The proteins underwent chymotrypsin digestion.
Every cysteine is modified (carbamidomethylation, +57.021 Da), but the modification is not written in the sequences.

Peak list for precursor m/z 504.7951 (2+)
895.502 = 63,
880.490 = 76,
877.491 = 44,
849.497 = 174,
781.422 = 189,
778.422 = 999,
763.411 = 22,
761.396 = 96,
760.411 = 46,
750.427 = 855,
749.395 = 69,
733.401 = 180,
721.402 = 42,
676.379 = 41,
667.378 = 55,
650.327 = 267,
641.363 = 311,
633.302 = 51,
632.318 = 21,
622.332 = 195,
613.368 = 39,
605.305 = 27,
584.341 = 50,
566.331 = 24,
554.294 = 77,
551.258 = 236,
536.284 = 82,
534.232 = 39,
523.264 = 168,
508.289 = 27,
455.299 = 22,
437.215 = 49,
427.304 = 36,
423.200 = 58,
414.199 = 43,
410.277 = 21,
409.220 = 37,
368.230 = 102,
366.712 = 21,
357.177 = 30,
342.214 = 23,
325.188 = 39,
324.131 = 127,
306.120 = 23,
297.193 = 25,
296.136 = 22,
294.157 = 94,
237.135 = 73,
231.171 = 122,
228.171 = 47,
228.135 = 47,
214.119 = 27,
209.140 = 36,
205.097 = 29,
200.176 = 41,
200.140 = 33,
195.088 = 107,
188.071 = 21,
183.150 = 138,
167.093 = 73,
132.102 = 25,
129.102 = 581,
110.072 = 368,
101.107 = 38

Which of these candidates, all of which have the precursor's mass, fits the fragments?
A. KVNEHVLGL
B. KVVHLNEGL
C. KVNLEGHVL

C - KVNLEGHVL.

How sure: 0.99
Peak annotations:
ion	m/z
a1	101.107
imm. H	110.072
y1	132.102
int(GH-CO)	167.093
int(GH)	195.088
int(NL-CO)	200.140
a2	200.176
int(HV-CO)	209.140
int(VN)	214.119
int(NL)	228.135
b2	228.171
y2	231.171
int(HV)	237.135
int(GHV)	294.157
int(EGH-H2O)	306.120
int(EGH)	324.131
b3-NH3	325.188
b3	342.214
int(NLE)	357.177
y3	368.230
int(NLEG)	414.199
int(EGHV)	423.200
a4	427.304
int(LEGH)	437.215
b4	455.299
y5-H2O	536.284
y5	554.294
b5-H2O	566.331
b5	584.341
a6	613.368
b6	641.363
y6	667.378
a7	750.427
b7-H2O	760.411
b7-NH3	761.396
y7-H2O	763.411
b7	778.422
y7	781.422
a8	849.497
b8	877.491
y8	880.490